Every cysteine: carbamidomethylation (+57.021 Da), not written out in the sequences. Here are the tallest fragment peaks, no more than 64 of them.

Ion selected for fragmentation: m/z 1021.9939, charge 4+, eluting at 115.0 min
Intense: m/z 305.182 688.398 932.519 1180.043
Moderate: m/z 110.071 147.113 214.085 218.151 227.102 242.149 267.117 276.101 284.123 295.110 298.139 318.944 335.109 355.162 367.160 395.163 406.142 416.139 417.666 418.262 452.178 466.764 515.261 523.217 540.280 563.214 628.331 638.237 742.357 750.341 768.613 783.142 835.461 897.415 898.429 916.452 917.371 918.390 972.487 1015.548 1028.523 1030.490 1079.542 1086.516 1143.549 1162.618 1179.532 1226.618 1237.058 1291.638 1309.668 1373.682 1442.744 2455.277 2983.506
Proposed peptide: EGPEGANLFIYHLPQEFGDQDILQM[Oxidation]FM[Oxidation]PFGNVISAK - 90%
Modifications: oxidation on M25 and oxidation on M27
Elemental formula: C186H274N44O56S2
Calculated mass: 4083.9387 Da
Mass error: +1.9 ppm
Intensity explained: 71%
Bonds covered: 14 of 35
Order not shown by the fragments: E1-P3, E4-I10, Y11-E16, F17-D21, I22-Q24, G30-V32
Interpreted peaks: 110.071 is imm. H | 147.113 is y1 | 218.151 is y2 | 227.102 is internal-PE | 242.149 is internal-LQ | 267.117 is internal-M[Oxidation]F-CO | 276.101 is internal-QM[Oxidation] | 284.123 is b3 | 295.110 is internal-M[Oxidation]F | 305.182 is y3 | 355.162 is internal-PQE | 395.163 is b4-H2O | 416.139 is internal-GDQD | 418.262 is y4 | 452.178 is b5-H2O | 466.764 is y9^2 | 515.261 is internal-PFGNV | 523.217 is b6-H2O | 540.280 is y10^2 | 638.237 is b7-NH3 | 688.398 is y7 | 742.357 is y13-H2O^2 | 750.341 is b8-H2O | 835.461 is y8 | 897.415 is b9-H2O | 898.429 is b16^2 | 932.519 is y9 | 1028.523 is b10 | 1079.542 is y10 | 1162.618 is y11-CH4SO | 1179.532 is b21^2 | 1180.043 is b21^2+i | 1226.618 is y11 | 1373.682 is y12

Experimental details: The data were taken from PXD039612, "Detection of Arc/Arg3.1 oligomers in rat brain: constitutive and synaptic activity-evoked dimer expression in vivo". The sample is from Rattus norvegicus. Digestion was done with trypsin. Fragmentation: HCD; instrument: Orbitrap Exploris 480.